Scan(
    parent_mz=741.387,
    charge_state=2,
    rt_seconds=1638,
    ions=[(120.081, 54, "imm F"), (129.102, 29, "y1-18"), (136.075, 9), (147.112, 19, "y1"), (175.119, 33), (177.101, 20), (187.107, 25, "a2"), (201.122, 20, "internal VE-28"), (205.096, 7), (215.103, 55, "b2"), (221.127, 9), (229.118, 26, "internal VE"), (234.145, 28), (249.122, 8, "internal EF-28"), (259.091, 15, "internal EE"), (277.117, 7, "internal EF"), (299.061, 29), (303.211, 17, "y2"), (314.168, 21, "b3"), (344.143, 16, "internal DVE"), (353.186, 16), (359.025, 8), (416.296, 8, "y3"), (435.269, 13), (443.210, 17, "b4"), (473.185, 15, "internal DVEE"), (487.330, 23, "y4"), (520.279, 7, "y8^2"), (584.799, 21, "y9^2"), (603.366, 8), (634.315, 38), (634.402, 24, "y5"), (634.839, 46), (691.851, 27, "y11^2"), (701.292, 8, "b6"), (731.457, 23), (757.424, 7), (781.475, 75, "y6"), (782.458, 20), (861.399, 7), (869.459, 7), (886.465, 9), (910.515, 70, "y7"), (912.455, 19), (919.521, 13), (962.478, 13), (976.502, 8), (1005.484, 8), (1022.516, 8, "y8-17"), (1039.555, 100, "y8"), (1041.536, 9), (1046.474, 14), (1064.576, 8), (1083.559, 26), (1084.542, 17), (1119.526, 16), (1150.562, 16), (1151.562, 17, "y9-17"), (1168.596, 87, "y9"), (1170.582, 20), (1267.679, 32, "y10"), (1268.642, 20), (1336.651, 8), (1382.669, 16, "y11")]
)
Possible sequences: {"VDVEEEFFALRK": 0.99}
Modified residues: none
Elemental formula: C68H104N16O21
Calculated mass: 1480.7562 Da
Source protein: Proliferation marker protein Ki-67 (MKI67, P46013)
Protein positions: 1518-1529
Protein's organism: Homo sapiens
Stretches of unproven order: none

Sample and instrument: This one is from Homo sapiens. Recorded for this sample: run type: fraction series; strain: HEK293; material: cells; fraction: 09. Proteolytic enzyme: trypsin. Fragmentation by HCD.